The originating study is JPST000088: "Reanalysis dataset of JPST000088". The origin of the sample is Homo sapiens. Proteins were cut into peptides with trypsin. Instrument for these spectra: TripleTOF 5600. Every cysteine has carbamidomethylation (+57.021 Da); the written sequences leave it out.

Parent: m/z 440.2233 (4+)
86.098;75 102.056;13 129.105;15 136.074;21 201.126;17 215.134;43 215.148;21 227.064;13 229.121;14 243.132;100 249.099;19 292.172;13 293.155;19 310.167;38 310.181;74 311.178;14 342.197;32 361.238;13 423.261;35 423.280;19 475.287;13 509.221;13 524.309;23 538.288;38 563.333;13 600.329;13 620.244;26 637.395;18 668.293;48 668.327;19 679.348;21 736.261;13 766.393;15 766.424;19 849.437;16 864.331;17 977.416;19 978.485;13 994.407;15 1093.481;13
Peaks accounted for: {"310.181": "y2 +YK", "423.261": "y3 +I", "538.288": "y4 +D", "243.132": "b2 +IE", "342.197": "b3 +V", "293.155": "y2-NH3", "86.098": "imm(L/I)", "102.056": "imm(E)", "136.074": "imm(Y)"}
Sequence: IEVLQQHENEDIYK
Probability: 90%
Could also be: none close
Modifications: none
Elemental formula: C77H120N20O27
Monoisotopic mass: 1756.8632 Da
Explained intensity: 41%
Backbone bonds with an ion: 5 of 13
Order not shown by the fragments: I1-E2, L4-E10, Y13-K14